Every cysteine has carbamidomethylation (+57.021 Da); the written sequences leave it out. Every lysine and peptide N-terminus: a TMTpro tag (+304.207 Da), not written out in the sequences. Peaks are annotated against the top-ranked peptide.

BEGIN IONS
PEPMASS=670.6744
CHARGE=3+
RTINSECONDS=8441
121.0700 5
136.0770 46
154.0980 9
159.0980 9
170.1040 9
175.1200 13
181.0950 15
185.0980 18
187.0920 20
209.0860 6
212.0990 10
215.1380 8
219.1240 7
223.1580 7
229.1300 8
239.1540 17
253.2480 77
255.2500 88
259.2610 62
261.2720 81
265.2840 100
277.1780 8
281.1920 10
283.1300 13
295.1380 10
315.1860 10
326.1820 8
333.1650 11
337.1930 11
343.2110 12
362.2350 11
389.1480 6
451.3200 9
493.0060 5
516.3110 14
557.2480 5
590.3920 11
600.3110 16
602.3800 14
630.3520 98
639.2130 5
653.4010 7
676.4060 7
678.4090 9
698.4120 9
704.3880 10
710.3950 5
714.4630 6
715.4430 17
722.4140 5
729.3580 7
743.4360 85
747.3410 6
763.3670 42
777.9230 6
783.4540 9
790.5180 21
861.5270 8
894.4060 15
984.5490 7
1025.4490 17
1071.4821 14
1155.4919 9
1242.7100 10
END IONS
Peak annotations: 175.1200 -> y1, 343.2110 -> y3, 600.3110 -> y5, 763.3670 -> y6, 894.4060 -> y7, 1025.4490 -> y8, 362.2350 -> b1, 516.3110 -> b3, 630.3520 -> b4, 743.4360 -> b5, 229.1300 -> y2-NH3, 326.1820 -> y3-NH3, 715.4430 -> a5, 136.0770 -> imm(Y)
Possible identities:
#1 GPGNLLEMMYQEPAR	99%
Modifications: only the fixed ones
Calculated mass: 2009.0035 Da
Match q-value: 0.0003

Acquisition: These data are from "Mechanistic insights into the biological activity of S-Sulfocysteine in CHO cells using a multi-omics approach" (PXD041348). Sample organism: Cricetulus griseus. Protein digestion was performed with trypsin. Instrument of acquisition: timsTOF Pro.